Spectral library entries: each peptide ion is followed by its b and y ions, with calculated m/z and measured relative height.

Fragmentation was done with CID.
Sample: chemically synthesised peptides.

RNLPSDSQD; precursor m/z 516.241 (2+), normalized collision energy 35
262.103=7.0[y2] 271.151=4.0[b2] 342.177=6.0[b6^2] 349.135=11.0[y3] 384.235=100.0[b3] 385.693=11.0[b7^2] 449.723=74.0[b8^2] 464.162=10.0[y4]
481.288=7.0[b4] 551.194=4.0[y5] 568.320=15.0[b5] 648.247=77.0[y6] 683.347=44.0[b6] 761.331=5.0[y7] 770.379=25.0[b7] 898.438=9.0[b8]

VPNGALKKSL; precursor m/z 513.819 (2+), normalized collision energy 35
197.128=2.7[b2] 219.134=6.8[y2] 311.171=2.7[b3] 347.229=8.2[y3] 358.737=2.7[y7^2] 368.193=4.1[b4] 404.756=19.2[b8^2] 415.758=19.2[y8^2]
439.230=21.9[b5] 448.272=64.4[b9^2] 464.285=100.0[y9^2] 475.324=8.2[y4] 552.314=4.1[b6] 588.408=5.5[y5] 659.445=5.5[y6] 680.409=8.2[b7]
716.466=5.5[y7] 808.504=12.3[b8] 830.509=11.0[y8] 895.536=2.7[b9]

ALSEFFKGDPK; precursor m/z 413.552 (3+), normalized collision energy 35
185.128=11.0[b2] 244.166=56.0[y2] 401.203=1.0[b4] 484.248=1.0[y8^2] 498.245=59.0[b9^2] 527.764=100.0[y9^2] 584.306=4.0[y10^2]

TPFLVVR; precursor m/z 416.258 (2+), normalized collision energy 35
175.119=7.0[y1] 199.108=19.0[b2] 274.187=9.0[y2] 317.208=26.0[y5^2] 346.176=12.0[b3] 365.734=100.0[y6^2] 373.256=53.0[y3] 459.260=9.0[b4]
486.340=33.0[y4] 558.329=3.0[b5] 633.408=60.0[y5] 657.397=2.0[b6] 730.461=4.0[y6]